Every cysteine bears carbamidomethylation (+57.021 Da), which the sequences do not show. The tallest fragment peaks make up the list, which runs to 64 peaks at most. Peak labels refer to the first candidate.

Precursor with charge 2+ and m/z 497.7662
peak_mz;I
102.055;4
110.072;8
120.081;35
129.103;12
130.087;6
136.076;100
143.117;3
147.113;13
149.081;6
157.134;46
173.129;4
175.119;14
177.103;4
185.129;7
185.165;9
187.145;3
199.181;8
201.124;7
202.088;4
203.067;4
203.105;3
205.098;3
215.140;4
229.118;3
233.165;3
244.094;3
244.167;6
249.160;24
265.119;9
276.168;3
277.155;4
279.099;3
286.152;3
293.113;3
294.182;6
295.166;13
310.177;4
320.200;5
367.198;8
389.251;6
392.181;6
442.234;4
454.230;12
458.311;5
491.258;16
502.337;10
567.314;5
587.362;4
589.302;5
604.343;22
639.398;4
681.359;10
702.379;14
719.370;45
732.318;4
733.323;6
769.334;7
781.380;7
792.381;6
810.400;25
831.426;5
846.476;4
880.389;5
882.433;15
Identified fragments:
102.055 imm(E)
129.103 y1-H2O
130.087 y1-NH3
136.076 imm(Y)
147.113 y1
157.134 a2
185.129 b2
310.177 y2
367.198 y3
454.230 y4
567.314 y5
681.359 y6
810.400 y7
Sequence: AIENLSGYK, probability 99%
Formula: C44H71N11O15 | Mass error: +4.8 ppm | Explained intensity: 38% | Bonds covered: 7 of 8

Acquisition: Taxonomy: Arabidopsis thaliana. Sample conditions: strain: T87 cell line; material: cultured cells; genotype: stably expressing 3xFLAG-10xHis-NRPE1 and GFP; extract: anti-FLAG affinity purified Pol V complex; medium: JPL3 medium. Enzyme: trypsin. For these measurements the instrument was Q Exactive and fragmentation was done by HCD.